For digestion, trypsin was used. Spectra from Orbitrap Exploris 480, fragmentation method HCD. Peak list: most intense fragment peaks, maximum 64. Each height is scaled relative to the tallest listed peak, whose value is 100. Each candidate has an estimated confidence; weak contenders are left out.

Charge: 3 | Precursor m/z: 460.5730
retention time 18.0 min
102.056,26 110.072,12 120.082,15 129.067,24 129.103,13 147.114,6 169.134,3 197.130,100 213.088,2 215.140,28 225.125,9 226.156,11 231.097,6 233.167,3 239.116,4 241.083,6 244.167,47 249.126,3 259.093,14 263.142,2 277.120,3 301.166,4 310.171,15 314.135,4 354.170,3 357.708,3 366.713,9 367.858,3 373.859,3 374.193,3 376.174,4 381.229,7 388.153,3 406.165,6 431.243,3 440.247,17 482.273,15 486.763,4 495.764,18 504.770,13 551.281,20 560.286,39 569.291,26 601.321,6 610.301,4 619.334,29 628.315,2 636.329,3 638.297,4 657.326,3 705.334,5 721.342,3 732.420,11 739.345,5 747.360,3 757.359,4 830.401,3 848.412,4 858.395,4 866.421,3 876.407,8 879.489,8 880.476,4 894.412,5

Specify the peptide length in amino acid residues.
It has 11 residues.

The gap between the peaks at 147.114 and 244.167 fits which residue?
A gap of 97.053 fits proline (P), residue mass 97.053.

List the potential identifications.
  EIEEFLHTHPK	very high

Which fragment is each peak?
a1 (102.056), Imm-H (110.072), Imm-F (120.082), y1-18 (129.103), y1 (147.114), a2 (215.140), b2-18 (225.125), y2-18 (226.156), int EE-28 (231.097), int HT (239.116), int EE-18 (241.083), y2 (244.167), int EF-28 (249.126), int EE (259.093), int EF (277.120), y5-18^2 (301.166), y5^2 (310.171), b3-18 (354.170), y6-18^2 (357.708), y6^2 (366.713), int HTH (376.174), y3 (381.229), int EEF-18 (388.153), int EEF (406.165), y7-18^2 (431.243), y7^2 (440.247), y4 (482.273), y8-18^2 (495.764), y8^2 (504.770), y9-18^2 (560.286), y9^2 (569.291), y5-18 (601.321), y5 (619.334), y6 (732.420), y7 (879.489)

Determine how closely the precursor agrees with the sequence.
+6.6 ppm, based on a calculated m/z of 460.5700.

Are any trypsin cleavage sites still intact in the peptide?
Missed sites: 0.